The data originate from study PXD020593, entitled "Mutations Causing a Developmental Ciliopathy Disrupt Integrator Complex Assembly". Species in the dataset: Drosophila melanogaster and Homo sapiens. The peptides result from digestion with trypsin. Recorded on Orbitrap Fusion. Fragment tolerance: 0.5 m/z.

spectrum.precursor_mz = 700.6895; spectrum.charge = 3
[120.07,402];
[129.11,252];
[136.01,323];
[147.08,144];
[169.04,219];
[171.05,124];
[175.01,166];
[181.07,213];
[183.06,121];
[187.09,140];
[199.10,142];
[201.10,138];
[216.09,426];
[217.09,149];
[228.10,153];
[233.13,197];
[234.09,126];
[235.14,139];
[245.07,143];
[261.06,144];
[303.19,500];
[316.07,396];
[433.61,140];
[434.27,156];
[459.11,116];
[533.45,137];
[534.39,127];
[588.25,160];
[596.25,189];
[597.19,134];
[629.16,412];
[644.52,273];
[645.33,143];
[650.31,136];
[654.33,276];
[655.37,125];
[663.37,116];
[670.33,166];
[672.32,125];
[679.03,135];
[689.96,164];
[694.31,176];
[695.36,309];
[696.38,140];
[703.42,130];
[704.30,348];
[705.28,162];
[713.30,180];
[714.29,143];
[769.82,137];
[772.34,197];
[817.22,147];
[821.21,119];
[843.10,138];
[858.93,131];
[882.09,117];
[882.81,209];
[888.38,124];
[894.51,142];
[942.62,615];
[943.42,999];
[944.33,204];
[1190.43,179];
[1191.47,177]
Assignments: 175.01 -> y1, 303.19 -> y2, 694.31 -> y5, 942.62 -> y7, 1190.43 -> y9, 596.25 -> y9++, 821.21 -> y13++, 894.51 -> y14++, 943.42 -> y15++, 629.16 -> y15+++, 216.09 -> b2, 704.30 -> b12++, 199.10 -> b2-NH3, 644.52 -> b11-H2O++, 120.07 -> immonium F, 136.01 -> immonium Y
Candidates, best first:
1. SQPFVDHVFTFTYLDKR, 99%
Mods: none; Formula: C99H142N24O27; Calculated monoisotopic mass: 2099.0476 Da; Mass error: -0.5 ppm; From protein: Ribosome biogenesis protein BRX1 homolog (CG11583, Q9VZE6); Taxon: Drosophila melanogaster